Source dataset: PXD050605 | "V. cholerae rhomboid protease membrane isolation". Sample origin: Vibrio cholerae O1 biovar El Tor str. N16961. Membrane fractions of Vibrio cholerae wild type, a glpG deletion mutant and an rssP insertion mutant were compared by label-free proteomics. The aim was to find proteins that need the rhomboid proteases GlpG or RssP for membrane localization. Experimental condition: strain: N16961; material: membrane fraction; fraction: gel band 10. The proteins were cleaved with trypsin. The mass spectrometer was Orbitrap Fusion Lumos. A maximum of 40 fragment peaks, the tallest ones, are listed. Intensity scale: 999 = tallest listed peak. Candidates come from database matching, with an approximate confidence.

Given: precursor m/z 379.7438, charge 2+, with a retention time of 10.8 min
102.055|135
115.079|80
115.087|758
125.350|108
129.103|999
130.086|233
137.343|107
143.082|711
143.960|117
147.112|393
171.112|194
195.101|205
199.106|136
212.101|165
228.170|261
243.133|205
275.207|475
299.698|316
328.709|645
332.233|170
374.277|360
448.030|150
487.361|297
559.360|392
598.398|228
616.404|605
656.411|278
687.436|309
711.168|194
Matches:
#1 AAELVKK (confidence 0.99)
Modified residues: none | Chemical formula: C34H63N9O10 | Calculated monoisotopic mass: 757.4698 Da | Intensity explained: 68% | Backbone bonds with an ion: 6 of 6 | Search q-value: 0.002 | From protein: Large ribosomal subunit protein uL22 (rplV, Q9KNY9) | Residues: 43-49 | Organism: Vibrio cholerae | Order not shown by the fragments: none
Fragment assignments: Imm-E = 102.055; a2+ = 115.087; y1-H2O+ = 129.103; y1-NH3+ = 130.086; b2+ = 143.082; y1+ = 147.112; VK internal = 228.170; EL internal = 243.133; y2+ = 275.207; y5-H2O++ = 299.698; y3+ = 374.277; y4+ = 487.361; y5-H2O+ = 598.398; y5+ = 616.404; y6+ = 687.436